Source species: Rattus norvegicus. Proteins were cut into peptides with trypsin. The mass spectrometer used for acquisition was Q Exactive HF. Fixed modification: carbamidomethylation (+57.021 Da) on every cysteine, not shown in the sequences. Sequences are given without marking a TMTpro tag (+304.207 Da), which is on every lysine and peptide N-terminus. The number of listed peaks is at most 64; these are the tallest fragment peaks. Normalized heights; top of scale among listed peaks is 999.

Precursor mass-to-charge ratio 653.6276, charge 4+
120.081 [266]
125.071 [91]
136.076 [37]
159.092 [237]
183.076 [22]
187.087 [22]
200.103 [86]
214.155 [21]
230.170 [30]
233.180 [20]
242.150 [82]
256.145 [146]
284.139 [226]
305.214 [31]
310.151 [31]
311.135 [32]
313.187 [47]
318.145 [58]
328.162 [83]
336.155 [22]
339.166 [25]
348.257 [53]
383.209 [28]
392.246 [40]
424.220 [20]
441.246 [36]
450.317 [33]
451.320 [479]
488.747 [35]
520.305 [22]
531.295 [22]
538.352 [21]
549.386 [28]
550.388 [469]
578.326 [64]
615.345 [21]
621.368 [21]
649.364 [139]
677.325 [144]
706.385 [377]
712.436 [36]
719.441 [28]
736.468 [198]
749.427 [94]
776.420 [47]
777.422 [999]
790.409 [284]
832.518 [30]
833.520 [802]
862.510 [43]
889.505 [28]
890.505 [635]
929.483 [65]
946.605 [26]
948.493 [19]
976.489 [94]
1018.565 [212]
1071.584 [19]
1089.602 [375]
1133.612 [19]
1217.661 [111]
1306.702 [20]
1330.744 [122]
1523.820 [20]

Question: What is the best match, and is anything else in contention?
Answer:
#1 SWAGAIQAQISTFIPWVK | 99%

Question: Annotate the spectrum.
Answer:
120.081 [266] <imm(F)>
125.071 [91] <?>
136.076 [37] <?>
159.092 [237] <imm(W)>
183.076 [22] <?>
187.087 [22] <?>
200.103 [86] <int QA>
214.155 [21] <int IQ-CO>
230.170 [30] <?>
233.180 [20] <?>
242.150 [82] <int IQ>
256.145 [146] <int PW-CO>
284.139 [226] <int PW>
305.214 [31] <tag ion>
310.151 [31] <?>
311.135 [32] <?>
313.187 [47] <int AIQ>
318.145 [58] <int STF-H2O>
328.162 [83] <int QAQ>
336.155 [22] <int STF>
339.166 [25] <?>
348.257 [53] <?>
383.209 [28] <int PWV>
392.246 [40] <b1>
424.220 [20] <?>
441.246 [36] <int IQAQ>
450.317 [33] <?>
451.320 [479] <y1>
488.747 [35] <?>
520.305 [22] <?>
531.295 [22] <?>
538.352 [21] <?>
549.386 [28] <?>
550.388 [469] <y2>
578.326 [64] <b2>
615.345 [21] <?>
621.368 [21] <a3>
649.364 [139] <b3>
677.325 [144] <?>
706.385 [377] <b4>
712.436 [36] <?>
719.441 [28] <y3-NH3>
736.468 [198] <y3>
749.427 [94] <a5>
776.420 [47] <?>
777.422 [999] <b5>
790.409 [284] <?>
832.518 [30] <?>
833.520 [802] <y4>
862.510 [43] <a6>
889.505 [28] <?>
890.505 [635] <b6>
929.483 [65] <?>
946.605 [26] <y5>
948.493 [19] <?>
976.489 [94] <?>
1018.565 [212] <b7>
1071.584 [19] <b8-H2O>
1089.602 [375] <b8>
1133.612 [19] <?>
1217.661 [111] <b9>
1306.702 [20] <?>
1330.744 [122] <b10>
1523.820 [20] <?>

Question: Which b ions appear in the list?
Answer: b1, b2, b3, b4, b5, b6, b7, b8, b9 and b10.